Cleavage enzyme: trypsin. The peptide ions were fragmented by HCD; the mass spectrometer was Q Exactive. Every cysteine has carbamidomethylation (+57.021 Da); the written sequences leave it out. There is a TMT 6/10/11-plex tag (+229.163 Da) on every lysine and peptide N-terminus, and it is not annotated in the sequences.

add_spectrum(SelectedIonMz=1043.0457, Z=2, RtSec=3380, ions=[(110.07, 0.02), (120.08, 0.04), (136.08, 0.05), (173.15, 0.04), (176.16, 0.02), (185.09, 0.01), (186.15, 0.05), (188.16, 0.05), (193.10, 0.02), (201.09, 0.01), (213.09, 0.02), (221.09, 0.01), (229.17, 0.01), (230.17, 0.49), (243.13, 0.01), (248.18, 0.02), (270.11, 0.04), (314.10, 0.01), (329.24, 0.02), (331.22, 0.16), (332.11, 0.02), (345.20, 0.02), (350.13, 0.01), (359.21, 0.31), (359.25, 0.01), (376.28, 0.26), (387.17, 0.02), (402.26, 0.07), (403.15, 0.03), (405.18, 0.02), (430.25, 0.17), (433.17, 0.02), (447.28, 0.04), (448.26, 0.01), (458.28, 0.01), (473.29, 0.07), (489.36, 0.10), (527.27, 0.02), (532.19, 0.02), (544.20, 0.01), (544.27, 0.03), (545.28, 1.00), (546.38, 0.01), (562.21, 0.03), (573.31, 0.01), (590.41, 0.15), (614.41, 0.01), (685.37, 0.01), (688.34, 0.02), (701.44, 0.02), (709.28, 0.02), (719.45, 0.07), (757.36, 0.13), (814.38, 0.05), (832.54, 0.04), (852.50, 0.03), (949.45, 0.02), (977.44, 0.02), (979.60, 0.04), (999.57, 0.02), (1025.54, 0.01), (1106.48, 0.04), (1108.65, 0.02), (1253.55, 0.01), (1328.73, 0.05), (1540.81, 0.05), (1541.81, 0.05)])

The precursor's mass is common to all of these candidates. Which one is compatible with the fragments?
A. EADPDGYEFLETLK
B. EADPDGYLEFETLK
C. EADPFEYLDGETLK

Candidate A, EADPDGYEFLETLK.

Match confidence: 0.99
Identified fragments: 545.28 b(3); 230.17 whole tag; 359.21 b(1); 376.28 y(1); 430.25 b(2); 331.22 a(1); 590.41 y(3); 757.36 b(5); 489.36 y(2); 719.45 y(4); 402.26 a(2); 1328.73 y(9); 1541.81 y(11) M+1; 136.08 immonium Y; 814.38 b(6); 1540.81 y(11); 832.54 y(5); 120.08 immonium F; 1106.48 b(8); 979.60 y(6); 270.11 int(PDG); 562.21 int(PDGYE); 527.27 b(3)-H2O; 213.09 int(DP); 949.45 a(7); 701.44 y(4)-H2O; 1108.65 y(7); 193.10 int(GY-CO); 977.44 b(7); 433.17 int(PDGY); 709.28 int(PDGYEF); 243.13 int(LE); 1253.55 b(9); 221.09 int(GY); 350.13 int(GYE); 359.25 y(1)-NH3; 185.09 int(DP-CO)